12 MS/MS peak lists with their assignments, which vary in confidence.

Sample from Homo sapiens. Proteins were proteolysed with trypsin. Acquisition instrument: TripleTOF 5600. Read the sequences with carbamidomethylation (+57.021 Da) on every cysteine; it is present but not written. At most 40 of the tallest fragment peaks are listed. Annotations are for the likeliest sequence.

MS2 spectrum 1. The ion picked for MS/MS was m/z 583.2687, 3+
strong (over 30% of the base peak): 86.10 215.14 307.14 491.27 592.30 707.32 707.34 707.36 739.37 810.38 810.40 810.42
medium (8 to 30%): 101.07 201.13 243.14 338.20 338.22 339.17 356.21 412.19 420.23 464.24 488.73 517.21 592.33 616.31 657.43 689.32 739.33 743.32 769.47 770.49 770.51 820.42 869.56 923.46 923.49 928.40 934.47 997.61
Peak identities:
| m/z | ion |
|---|---|
| 307.14 | y_2 |
| 420.23 | y_3 |
| 491.27 | y_4 |
| 592.30 | y_5 |
| 707.34 | y_6 |
| 820.42 | y_7 |
| 934.47 | y_8 |
| 616.31 | y_11^2 |
| 517.21 | b_4 |
| 689.32 | y_6-H2O |
| 339.17 | b_3-H2O |
| 201.13 | a_2 |
| 86.10 | Imm-L/I |
Ranked matches:
* EVQCPEANIDTALCK	0.99
Error: -4.2 ppm

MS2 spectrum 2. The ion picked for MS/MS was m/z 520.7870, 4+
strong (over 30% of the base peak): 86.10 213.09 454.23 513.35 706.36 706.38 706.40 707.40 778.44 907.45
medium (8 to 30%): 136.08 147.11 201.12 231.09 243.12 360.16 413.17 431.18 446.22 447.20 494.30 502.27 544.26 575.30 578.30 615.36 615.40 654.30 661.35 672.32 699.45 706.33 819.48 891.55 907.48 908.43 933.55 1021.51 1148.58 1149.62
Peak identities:
| m/z | ion |
|---|---|
| 494.30 | y_4 |
| 706.38 | y_6 |
| 578.30 | b_6 |
| 907.45 | b_9 |
| 454.23 | b_9^2 |
| 1148.58 | b_11 |
| 778.44 | y_14-H2O^2 |
| 661.35 | b_7-H2O |
| 360.16 | PDF internal |
| 86.10 | Imm-L/I |
Ranked matches:
* ANALHATNNLQIIPDFSLK	0.90
Error: +3.7 ppm

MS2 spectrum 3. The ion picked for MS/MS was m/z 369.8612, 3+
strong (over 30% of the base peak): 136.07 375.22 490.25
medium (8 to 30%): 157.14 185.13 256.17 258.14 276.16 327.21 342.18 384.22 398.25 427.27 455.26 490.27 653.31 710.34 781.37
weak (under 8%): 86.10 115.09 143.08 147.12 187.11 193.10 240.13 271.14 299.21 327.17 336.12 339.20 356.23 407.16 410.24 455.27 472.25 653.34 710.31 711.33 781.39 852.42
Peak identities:
| m/z | ion |
|---|---|
| 276.16 | y_2 |
| 375.22 | y_3 |
| 490.25 | y_4 |
| 653.31 | y_5 |
| 710.34 | y_6 |
| 781.37 | y_7 |
| 852.42 | y_8 |
| 185.13 | b_2 |
| 256.17 | b_3 |
| 327.21 | b_4 |
| 455.26 | b_6 |
| 258.14 | y_2-H2O |
| 472.25 | y_4-H2O |
| 157.14 | a_2 |
| 115.09 | AA-CO internal |
| 143.08 | AA internal |
| 271.14 | AAAG internal |
| 336.12 | GYD internal |
| 86.10 | Imm-L/I |
| 136.07 | Imm-Y |
Ranked matches:
* ALAAAGYDVEK	0.99
Error: +0.9 ppm

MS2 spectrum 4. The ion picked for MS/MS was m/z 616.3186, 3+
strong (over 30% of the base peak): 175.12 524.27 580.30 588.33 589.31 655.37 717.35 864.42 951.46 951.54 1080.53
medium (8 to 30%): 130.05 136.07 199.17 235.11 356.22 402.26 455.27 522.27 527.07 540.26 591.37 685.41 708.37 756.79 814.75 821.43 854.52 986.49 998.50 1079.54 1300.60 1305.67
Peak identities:
| m/z | ion |
|---|---|
| 175.12 | y_1 |
| 717.35 | y_6 |
| 864.42 | y_7 |
| 951.46 | y_8 |
| 540.26 | y_9^2 |
| 1305.67 | y_11 |
| 655.37 | b_6 |
| 455.27 | y_4-H2O |
| 524.27 | b_5-H2O |
Ranked matches:
* EGILELLQSFEDQGLR	0.90
Error: -7.2 ppm

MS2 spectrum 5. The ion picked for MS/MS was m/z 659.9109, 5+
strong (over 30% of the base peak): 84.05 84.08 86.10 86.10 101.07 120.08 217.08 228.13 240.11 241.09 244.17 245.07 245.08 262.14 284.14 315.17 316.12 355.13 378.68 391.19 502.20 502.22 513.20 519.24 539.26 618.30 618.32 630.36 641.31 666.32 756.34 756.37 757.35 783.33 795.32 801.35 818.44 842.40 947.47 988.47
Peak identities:
| m/z | ion |
|---|---|
| 262.14 | y_2 |
| 391.19 | y_3 |
| 519.24 | y_4 |
| 618.32 | y_5 |
| 818.44 | y_7 |
| 947.47 | y_8 |
| 245.08 | b_2 |
| 316.12 | b_3 |
| 502.22 | y_4-NH3 |
| 783.33 | b_7-NH3 |
| 217.08 | a_2 |
| 84.05 | Imm-E-H2O |
| 84.08 | Imm-K-NH3 |
| 86.10 | Imm-L/I |
| 101.07 | Imm-Q |
Ranked matches:
* DEALEQNIQALEENHQTQEQESLVQEDK	0.60

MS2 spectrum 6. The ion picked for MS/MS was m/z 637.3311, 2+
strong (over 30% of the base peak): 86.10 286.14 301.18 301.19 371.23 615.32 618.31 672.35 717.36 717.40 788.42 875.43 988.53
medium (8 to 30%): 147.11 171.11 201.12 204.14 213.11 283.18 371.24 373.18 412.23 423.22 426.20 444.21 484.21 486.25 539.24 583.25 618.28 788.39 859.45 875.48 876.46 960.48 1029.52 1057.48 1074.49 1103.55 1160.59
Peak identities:
| m/z | ion |
|---|---|
| 147.11 | y_1 |
| 618.31 | y_6 |
| 788.42 | y_8 |
| 875.43 | y_9 |
| 988.53 | y_10 |
| 1103.55 | y_11 |
| 1160.59 | y_12 |
| 171.11 | b_2 |
| 286.14 | b_3 |
| 486.25 | b_5 |
| 283.18 | y_3-H2O |
| 412.23 | y_4-H2O |
| 86.10 | Imm-L/I |
Ranked matches:
* LGDISAVSTEPGK	0.99
Error: -6.7 ppm

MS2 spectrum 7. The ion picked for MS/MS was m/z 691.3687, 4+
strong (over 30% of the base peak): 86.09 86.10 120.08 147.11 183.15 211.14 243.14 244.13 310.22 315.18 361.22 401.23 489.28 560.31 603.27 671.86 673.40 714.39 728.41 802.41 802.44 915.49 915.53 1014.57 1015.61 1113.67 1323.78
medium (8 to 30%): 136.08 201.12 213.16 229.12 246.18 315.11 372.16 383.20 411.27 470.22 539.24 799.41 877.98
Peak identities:
| m/z | ion |
|---|---|
| 246.18 | y_2 |
| 489.28 | y_4 |
| 560.31 | y_5 |
| 673.40 | y_6 |
| 802.44 | y_7 |
| 915.53 | y_8 |
| 1014.57 | y_9 |
| 1323.78 | y_12 |
| 201.12 | b_2 |
| 401.23 | b_4 |
| 86.09 | Imm-L/I |
| 120.08 | Imm-F |
Ranked matches:
* VTLSALDTSESSFTPLVVIELAQDVK	0.90
Error: -6.5 ppm

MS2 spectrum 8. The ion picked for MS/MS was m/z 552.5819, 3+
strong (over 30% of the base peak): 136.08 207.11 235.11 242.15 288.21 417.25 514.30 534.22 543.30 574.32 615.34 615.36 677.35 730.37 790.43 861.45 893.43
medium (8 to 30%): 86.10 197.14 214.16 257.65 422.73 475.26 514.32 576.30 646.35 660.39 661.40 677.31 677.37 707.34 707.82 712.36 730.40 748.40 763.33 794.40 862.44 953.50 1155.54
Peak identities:
| m/z | ion |
|---|---|
| 288.21 | y_2 |
| 417.25 | y_3 |
| 514.30 | y_4 |
| 257.65 | y_4^2 |
| 615.34 | y_5 |
| 730.37 | y_6 |
| 893.43 | y_7 |
| 235.11 | b_2 |
| 712.36 | y_6-H2O |
| 207.11 | a_2 |
| 86.10 | Imm-L/I |
| 136.08 | Imm-Y |
Ranked matches:
* SFEGNNNYDTPELR	0.99
Error: +0.9 ppm

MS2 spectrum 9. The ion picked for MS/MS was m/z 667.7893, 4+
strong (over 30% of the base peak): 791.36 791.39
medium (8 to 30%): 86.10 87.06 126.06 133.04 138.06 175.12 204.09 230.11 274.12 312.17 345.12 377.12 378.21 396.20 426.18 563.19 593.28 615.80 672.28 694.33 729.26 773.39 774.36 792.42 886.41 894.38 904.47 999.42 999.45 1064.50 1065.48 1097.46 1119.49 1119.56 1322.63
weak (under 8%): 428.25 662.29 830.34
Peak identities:
| m/z | ion |
|---|---|
| 175.12 | y_1 |
| 593.28 | y_5 |
| 694.33 | y_6 |
| 791.39 | y_7 |
| 396.20 | y_7^2 |
| 904.47 | y_8 |
| 1064.50 | y_9 |
| 830.34 | b_8 |
| 774.36 | y_7-NH3 |
| 274.12 | LC internal |
| 345.12 | PCS internal |
| 86.10 | Imm-L/I |
| 87.06 | Imm-N |
| 133.04 | Imm-C(cam) |
Ranked matches:
* GTNPCSVNNGDCSQLCLPTSETTR	0.90
Error: -1.6 ppm

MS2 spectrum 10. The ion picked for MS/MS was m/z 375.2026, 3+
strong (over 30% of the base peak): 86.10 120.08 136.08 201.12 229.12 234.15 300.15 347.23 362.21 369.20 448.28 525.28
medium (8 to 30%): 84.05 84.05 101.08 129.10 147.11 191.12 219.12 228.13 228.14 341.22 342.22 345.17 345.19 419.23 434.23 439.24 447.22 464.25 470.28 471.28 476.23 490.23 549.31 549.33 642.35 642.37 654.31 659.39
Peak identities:
| m/z | ion |
|---|---|
| 147.11 | y_1 |
| 234.15 | y_2 |
| 347.23 | y_3 |
| 448.28 | y_4 |
| 549.33 | y_5 |
| 229.12 | b_2 |
| 300.15 | b_3 |
| 129.10 | y_1-H2O |
| 201.12 | a_2 |
| 369.20 | precursor-H2O^3 |
| 191.12 | AF-CO internal |
| 219.12 | AF internal |
| 84.05 | Imm-E-H2O |
| 86.10 | Imm-L/I |
| 120.08 | Imm-F |
Ranked matches:
* VEAFQTTISK	0.99
Error: -5.4 ppm

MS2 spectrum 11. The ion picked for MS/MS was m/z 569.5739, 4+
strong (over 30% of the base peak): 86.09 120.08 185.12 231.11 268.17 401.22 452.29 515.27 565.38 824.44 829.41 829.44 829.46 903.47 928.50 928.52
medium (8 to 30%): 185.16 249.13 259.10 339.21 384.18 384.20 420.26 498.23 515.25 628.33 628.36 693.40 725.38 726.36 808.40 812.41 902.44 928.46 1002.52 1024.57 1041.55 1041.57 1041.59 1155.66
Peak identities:
| m/z | ion |
|---|---|
| 401.22 | y_3 |
| 515.27 | y_4 |
| 628.36 | y_5 |
| 829.41 | y_7 |
| 928.50 | y_8 |
| 1041.57 | y_9 |
| 452.29 | b_5 |
| 565.38 | b_6 |
| 384.20 | y_3-NH3 |
| 498.23 | y_4-NH3 |
| 249.13 | y_4-H2O^2 |
| 725.38 | y_6-NH3 |
| 812.41 | y_7-NH3 |
| 1024.57 | y_9-NH3 |
| 259.10 | GNS internal |
| 268.17 | IPG internal |
| 86.09 | Imm-L/I |
Ranked matches:
* IAIPGLAGAGNSVLLVSNLNPER	0.60

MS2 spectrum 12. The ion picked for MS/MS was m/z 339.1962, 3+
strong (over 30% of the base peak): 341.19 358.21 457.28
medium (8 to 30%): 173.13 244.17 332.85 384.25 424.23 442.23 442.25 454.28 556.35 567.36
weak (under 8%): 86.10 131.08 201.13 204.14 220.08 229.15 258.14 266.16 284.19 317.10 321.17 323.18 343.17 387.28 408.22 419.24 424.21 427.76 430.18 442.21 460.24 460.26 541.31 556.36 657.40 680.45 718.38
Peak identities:
| m/z | ion |
|---|---|
| 244.17 | y_2 |
| 358.21 | y_3 |
| 457.28 | y_4 |
| 229.15 | y_4^2 |
| 556.35 | y_5 |
| 657.40 | y_6 |
| 258.14 | b_3 |
| 460.24 | b_5 |
| 341.19 | b_4-H2O |
| 442.23 | b_5-H2O |
| 541.31 | b_6-H2O |
| 131.08 | a_2 |
| 173.13 | VT-CO internal |
| 201.13 | VT internal |
Ranked matches:
* SAVTTVVNPK	0.90
Error: -4.1 ppm